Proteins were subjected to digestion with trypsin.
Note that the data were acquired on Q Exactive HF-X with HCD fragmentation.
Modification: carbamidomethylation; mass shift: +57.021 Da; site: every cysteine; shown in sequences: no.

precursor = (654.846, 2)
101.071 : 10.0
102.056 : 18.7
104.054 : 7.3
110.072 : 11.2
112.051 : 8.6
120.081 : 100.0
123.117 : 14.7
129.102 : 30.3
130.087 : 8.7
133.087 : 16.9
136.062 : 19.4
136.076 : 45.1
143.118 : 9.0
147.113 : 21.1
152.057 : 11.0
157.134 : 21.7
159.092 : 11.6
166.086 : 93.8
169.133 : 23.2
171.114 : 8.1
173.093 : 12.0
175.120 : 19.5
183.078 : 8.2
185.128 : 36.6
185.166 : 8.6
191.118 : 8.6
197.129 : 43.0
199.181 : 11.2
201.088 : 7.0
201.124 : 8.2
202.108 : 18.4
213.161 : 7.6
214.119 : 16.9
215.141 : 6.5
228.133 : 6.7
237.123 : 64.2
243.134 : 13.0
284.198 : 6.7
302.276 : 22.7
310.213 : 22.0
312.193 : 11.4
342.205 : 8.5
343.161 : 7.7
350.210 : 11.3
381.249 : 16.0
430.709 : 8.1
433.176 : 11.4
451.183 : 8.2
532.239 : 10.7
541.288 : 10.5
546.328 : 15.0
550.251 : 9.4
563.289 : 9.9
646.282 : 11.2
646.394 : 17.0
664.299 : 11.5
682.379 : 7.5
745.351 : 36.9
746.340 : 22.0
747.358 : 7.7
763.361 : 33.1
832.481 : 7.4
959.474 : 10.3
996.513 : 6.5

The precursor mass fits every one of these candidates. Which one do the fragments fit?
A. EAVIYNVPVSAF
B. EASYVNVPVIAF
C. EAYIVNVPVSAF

The answer is B. Matches (b and y ions) = 3 for A, 10 for B and 3 for C.

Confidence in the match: confident, 99%
Identified fragments: imm. F = 120.08; y1 = 166.09; y2 = 237.12; imm. Y = 136.08; VP internal = 197.13; b7-H2O = 745.35; IA internal = 185.13; b7 = 763.36; VP-CO internal = 169.13; b7-NH3 = 746.34; PVI internal = 310.21; IA-CO internal = 157.13; a1 = 102.06; VN internal = 214.12; PVIA internal = 381.25; y5 = 546.33; a2 = 173.09; b6 = 664.30; b4-H2O = 433.18; y3 = 350.21; b6-H2O = 646.28; b5-H2O = 532.24; b9 = 959.47; b5 = 550.25; VI-CO internal = 185.17; b2-H2O = 183.08; b4 = 451.18; VI internal = 213.16; b2 = 201.09; VIA internal = 284.20